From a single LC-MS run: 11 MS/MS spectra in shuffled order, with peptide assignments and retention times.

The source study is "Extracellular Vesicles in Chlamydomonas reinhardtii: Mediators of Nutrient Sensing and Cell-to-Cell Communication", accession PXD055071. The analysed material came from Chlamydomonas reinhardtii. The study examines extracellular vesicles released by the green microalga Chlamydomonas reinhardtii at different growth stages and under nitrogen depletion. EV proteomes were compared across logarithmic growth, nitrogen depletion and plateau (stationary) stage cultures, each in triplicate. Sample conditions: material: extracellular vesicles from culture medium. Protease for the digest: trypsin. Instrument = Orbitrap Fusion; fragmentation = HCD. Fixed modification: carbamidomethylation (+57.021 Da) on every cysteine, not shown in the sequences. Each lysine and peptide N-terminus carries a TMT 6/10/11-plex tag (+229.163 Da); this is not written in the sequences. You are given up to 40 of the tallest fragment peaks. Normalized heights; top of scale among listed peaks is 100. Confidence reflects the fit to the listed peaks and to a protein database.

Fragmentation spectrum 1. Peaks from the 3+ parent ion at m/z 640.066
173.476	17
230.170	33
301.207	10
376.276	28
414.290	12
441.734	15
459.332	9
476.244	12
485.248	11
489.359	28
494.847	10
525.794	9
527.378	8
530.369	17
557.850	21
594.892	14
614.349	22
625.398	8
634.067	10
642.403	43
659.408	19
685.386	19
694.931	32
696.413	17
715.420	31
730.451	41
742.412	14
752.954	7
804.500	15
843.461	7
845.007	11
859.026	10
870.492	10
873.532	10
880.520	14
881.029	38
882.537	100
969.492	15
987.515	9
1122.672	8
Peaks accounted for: y1 +K = 376.276; y2 +L = 489.359; y5 +VTD = 804.500; y8(2+) +N[Deamidated]KD = 696.413; y9(2+) +I = 752.954; b1 +A = 301.207; b2 +L = 414.290; b3 +I = 527.378; b4 +N[Deamidated] = 642.403; b6(2+) +KD = 557.850; b9(2+) +VTD = 715.420; prec-H2O(3+) = 634.067; whole tag = 230.170
Assignment: ALIN[Deamidated]KDVTDLK
Confidence: 99%
RT: 24.6 min

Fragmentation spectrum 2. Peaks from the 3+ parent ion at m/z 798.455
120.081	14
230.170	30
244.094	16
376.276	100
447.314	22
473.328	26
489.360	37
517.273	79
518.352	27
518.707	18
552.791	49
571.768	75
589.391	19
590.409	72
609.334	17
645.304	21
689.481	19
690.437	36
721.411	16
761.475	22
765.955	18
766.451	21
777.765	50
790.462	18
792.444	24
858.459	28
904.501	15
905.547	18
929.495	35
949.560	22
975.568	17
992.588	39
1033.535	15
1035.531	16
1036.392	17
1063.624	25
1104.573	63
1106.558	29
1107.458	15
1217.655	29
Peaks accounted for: y1 +K = 376.276; y2 +L = 489.360; y3 +T = 590.409; y4 +V = 689.481; y6 +DT = 905.547; y7 +S = 992.588; y8 +A = 1063.624; b6 = 790.462; b7 +N = 904.501; b8 +E = 1033.535; b9 +A = 1104.573; b10 +L = 1217.655; y7-NH3 = 975.568; prec-H2O(3+) = 792.444; whole tag = 230.170
Assignment: TVTGTTNEALLASDTVTLK
Confidence: 99%
RT: 28.3 min

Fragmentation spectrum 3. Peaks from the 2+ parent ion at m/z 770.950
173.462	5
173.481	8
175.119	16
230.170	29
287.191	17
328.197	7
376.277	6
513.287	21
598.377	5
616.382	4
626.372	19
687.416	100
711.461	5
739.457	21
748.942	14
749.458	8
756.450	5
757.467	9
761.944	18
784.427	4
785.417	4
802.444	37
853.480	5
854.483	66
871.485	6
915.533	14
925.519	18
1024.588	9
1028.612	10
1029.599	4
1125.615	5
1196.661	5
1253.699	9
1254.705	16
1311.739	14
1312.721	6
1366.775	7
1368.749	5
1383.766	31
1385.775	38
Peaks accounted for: y1 +R = 175.119; y6 = 616.382; y7 +A = 687.416; y8 +N[Deamidated] = 802.444; y9 +L = 915.533; y10 +L = 1028.612; y12 +PE = 1254.705; b1 +G = 287.191; b3 +PE = 513.287; b4 +L = 626.372; b5 +L = 739.457; b6 +N[Deamidated] = 854.483; b7 +A = 925.519; b8 +V = 1024.588; b11 +TAG = 1253.699; b12 +L = 1366.775; y3-NH3 = 328.197; y8-H2O = 784.427; y8-NH3 = 785.417; a4 = 598.377; a5 = 711.461; prec-H2O(2+) = 761.944; whole tag = 230.170
Assignment: GPELLN[Deamidated]AVTAGLR
Confidence: 99%
RT: 26.3 min

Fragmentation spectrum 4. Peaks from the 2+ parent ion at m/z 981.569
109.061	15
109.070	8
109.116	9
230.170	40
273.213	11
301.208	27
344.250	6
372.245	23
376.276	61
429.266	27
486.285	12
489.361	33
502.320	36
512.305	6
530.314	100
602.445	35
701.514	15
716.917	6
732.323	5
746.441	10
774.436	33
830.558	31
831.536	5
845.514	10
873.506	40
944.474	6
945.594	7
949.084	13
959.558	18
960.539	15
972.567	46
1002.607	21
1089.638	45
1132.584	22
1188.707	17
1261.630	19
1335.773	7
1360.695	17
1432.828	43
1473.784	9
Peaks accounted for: y1 +K = 376.276; y2 +I = 489.361; y3 +L = 602.445; y4 +V = 701.514; y5 +E = 830.558; y7 +GD = 1002.607; y8 +S = 1089.638; y9 +V = 1188.707; y10 +F = 1335.773; y11 +P = 1432.828; y11(2+) = 716.917; b1 +A = 301.208; b2 +A = 372.245; b3 +G = 429.266; b4 +T = 530.314; b6 +PF = 774.436; b7 +V = 873.506; b8 +S = 960.539; b10 +GD = 1132.584; b11 +E = 1261.630; b12 +V = 1360.695; b13 +L = 1473.784; b4-H2O = 512.305; a1 = 273.213; a2 = 344.250; a4 = 502.320; a6 = 746.441; a7 = 845.514; prec-H2O(2+) = 972.567; whole tag = 230.170
Assignment: AAGTPFVSGDEVLIK
Confidence: 99%
RT: 29.6 min

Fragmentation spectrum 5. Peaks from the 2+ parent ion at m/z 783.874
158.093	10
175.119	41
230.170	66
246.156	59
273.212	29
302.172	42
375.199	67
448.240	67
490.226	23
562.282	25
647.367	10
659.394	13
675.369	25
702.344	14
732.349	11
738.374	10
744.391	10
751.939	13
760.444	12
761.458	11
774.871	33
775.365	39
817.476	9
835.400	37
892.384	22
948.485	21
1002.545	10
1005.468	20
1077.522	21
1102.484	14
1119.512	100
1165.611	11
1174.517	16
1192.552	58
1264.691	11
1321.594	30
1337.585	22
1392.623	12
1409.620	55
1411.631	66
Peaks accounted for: y1 +R = 175.119; y2 +A = 246.156; y3 +E = 375.199; y4 +D = 490.226; y6 +LE = 732.349; y7 +C = 892.384; y8 +L = 1005.468; y9 +N = 1119.512; b1 +W[Dioxidation] = 448.240; b2 +N = 562.282; b3 +L = 675.369; b4 +C = 835.400; b5 +L = 948.485; b6 +E = 1077.522; b7 +D = 1192.552; b8 +E = 1321.594; b9 +A = 1392.623; y1-NH3 = 158.093; y9-NH3 = 1102.484; a3 = 647.367; prec-H2O(2+) = 774.871; prec-NH3(2+) = 775.365; whole tag = 230.170
Assignment: W[Dioxidation]NLCLEDEAR
Confidence: 90%
RT: 17.6 min

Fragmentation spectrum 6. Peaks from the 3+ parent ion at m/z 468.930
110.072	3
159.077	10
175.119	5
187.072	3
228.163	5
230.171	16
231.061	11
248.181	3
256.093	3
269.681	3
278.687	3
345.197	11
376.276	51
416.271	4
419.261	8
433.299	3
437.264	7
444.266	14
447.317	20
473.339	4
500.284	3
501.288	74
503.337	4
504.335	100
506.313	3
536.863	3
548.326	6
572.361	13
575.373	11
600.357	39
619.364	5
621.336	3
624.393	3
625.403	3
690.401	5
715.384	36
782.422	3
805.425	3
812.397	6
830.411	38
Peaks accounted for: y1 +K = 376.276; y2 +A = 447.317; y3 +G = 504.335; y4 +A = 575.373; y5 +N[Deamidated] = 690.401; y6 +D = 805.425; b1 +D = 345.197; b2 +V = 444.266; b3 +G = 501.288; b4 +V = 600.357; b5 +D = 715.384; b6 +N[Deamidated] = 830.411; b6-H2O = 812.397; a2 = 416.271; a4 = 572.361; int. N[Deamidated]A-CO = 159.077; int. N[Deamidated]A = 187.072; int. DN[Deamidated] = 231.061; whole tag = 230.171
Assignment: DVGVDN[Deamidated]AGAK
Confidence: 99%
RT: 12.1 min

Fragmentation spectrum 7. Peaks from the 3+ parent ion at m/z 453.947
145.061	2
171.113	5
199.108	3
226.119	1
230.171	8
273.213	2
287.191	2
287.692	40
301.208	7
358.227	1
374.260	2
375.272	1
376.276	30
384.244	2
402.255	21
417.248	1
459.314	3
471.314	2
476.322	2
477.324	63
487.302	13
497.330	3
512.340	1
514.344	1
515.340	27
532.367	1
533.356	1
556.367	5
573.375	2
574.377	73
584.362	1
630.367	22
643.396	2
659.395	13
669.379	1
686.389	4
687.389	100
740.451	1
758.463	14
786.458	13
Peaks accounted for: y1 +K = 376.276; y2 +T = 477.324; y3 +P = 574.377; y3(2+) = 287.692; b1 +A = 301.208; b2 +T = 402.255; b3 +I = 515.340; b4 +N[Deamidated] = 630.367; b5 +G = 687.389; b6 +V = 786.458; y2-H2O = 459.314; y3-H2O = 556.367; b2-H2O = 384.244; b3-H2O = 497.330; b5-H2O = 669.379; a1 = 273.213; a2 = 374.260; a5 = 659.395; a6 = 758.463; int. PT-CO = 171.113; int. PT = 199.108; whole tag = 230.171
Assignment: ATIN[Deamidated]GVPTK
Confidence: 99%
RT: 16.6 min

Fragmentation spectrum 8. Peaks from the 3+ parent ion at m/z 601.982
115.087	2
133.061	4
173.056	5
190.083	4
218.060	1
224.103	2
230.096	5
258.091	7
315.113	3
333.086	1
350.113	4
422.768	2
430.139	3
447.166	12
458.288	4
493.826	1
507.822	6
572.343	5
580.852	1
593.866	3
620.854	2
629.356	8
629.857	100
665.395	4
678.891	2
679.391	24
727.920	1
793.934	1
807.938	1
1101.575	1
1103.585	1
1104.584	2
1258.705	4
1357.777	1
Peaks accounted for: y1 +N = 133.061; y2 +G = 190.083; y3 +C = 350.113; y4 +P = 447.166; b3(2+) +KQE = 422.768; b4(2+) +A = 458.288; b5(2+) +V = 507.822; b6(2+) +E = 572.343; b7 +D = 1258.705; b7(2+) = 629.857; b8 +V = 1357.777; b8(2+) = 679.391; b9(2+) +P = 727.920; b10(2+) +C = 807.938; y2-NH3 = 173.056; y3-NH3 = 333.086; y4-NH3 = 430.139; b7-H2O(2+) = 620.854; int. CG = 218.060; int. PC-CO = 230.096; int. PC = 258.091; int. PCG = 315.113
Assignment: KQEAVEDVPCGN
Confidence: 99%
RT: 12.7 min

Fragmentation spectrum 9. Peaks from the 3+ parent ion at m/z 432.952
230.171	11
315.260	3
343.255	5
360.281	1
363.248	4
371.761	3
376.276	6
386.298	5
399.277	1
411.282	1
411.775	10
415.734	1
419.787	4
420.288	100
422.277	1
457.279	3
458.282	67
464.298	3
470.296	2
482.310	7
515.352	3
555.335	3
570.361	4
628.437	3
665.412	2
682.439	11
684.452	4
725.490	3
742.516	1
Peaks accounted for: y1 +K = 376.276; y4 +PLR = 742.516; y4(2+) = 371.761; y5(2+) +P = 420.288; b1 +L = 343.255; b2 +D = 458.282; b3 +P = 555.335; y2-NH3 = 515.352; y3-NH3 = 628.437; y4-NH3 = 725.490; y4-NH3(2+) = 363.248; y5-NH3(2+) = 411.775; a1 = 315.260; int. PPLR = 464.298; whole tag = 230.171
Assignment: LDPPLRK
Confidence: 95%
RT: 17.0 min

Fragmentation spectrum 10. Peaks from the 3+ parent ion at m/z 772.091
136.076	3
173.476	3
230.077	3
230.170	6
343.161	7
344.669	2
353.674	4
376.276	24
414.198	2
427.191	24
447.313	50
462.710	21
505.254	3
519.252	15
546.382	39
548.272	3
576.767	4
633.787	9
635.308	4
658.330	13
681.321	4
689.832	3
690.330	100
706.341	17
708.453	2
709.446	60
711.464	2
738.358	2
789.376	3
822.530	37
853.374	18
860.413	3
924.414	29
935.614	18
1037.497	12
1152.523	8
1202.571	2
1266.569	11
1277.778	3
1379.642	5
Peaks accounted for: y1 +K = 376.276; y2 +A = 447.313; y3 +V = 546.382; y4 +Y = 709.446; y5 +L = 822.530; y6 +L = 935.614; y9 +DNL = 1277.778; b3 +SAC = 548.272; b4 +S = 635.308; b5 +A = 706.341; b6 +M[Oxidation] = 853.374; b7 +A = 924.414; b8 +I = 1037.497; b9 +D = 1152.523; b10 +N = 1266.569; b11 +L = 1379.642; b6-CH4SO = 789.376; b7-CH4SO = 860.413; b10-CH4SO = 1202.571; int. DN = 230.077; int. IDN = 343.161; int. AIDN = 414.198; imm. Y = 136.076; whole tag = 230.170
Assignment: SACSAM[Oxidation]AIDNLLLYVAK
Confidence: 99%
RT: 37.4 min

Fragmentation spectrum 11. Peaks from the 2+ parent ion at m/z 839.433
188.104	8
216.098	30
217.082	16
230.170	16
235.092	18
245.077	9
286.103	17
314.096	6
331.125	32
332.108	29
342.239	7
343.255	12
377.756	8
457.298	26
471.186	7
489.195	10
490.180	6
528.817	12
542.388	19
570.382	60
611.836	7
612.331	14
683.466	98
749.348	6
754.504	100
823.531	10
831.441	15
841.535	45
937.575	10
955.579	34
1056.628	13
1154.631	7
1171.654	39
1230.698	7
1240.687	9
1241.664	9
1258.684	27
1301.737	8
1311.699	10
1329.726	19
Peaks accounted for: y2 +TD = 235.092; b1 +I = 343.255; b2 +N = 457.298; b3 +I = 570.382; b4 +L = 683.466; b5 +A = 754.504; b6 +S = 841.535; b7 +N = 955.579; b8 +T = 1056.628; b9 +D = 1171.654; b10 +S = 1258.684; b11 +A = 1329.726; y2-H2O = 217.082; y3-H2O = 331.125; y3-NH3 = 332.108; y5-H2O = 489.195; y5-NH3 = 490.180; b6-H2O = 823.531; b7-H2O = 937.575; b9-NH3 = 1154.631; b10-H2O = 1240.687; b10-NH3 = 1241.664; a3 = 542.388; a10 = 1230.698; a11 = 1301.737; int. NT-CO = 188.104; int. NT = 216.098; whole tag = 230.170
Assignment: INILASNTDSANTD
Confidence: 99%
RT: 24.1 min